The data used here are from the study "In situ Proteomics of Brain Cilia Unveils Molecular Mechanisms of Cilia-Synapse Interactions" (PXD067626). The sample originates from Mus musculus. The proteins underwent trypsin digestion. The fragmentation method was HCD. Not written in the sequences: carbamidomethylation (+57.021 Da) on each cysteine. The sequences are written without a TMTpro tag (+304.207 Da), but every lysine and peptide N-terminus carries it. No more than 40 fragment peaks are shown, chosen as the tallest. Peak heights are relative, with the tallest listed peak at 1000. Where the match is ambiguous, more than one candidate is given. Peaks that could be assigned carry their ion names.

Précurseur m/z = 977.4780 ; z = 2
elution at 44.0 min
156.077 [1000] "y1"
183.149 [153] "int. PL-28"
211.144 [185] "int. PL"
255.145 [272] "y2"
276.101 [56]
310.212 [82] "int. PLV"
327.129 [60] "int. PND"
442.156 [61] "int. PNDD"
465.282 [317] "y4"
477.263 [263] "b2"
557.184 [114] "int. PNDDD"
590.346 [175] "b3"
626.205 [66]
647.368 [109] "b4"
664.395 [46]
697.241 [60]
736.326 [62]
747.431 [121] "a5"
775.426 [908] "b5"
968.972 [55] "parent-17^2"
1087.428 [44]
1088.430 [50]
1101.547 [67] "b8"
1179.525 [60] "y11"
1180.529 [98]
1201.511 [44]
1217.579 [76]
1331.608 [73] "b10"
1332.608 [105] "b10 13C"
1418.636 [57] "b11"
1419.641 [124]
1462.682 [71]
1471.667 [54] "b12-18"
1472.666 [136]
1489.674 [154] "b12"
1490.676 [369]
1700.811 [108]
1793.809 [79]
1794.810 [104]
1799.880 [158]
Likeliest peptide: GDIGQPNDDDSAPLVH
Assignment confidence: 99%
PTMs: only the fixed ones; Matched intensity: 72%; Taxon: Mus musculus; Specificity: one end was not made by the enzyme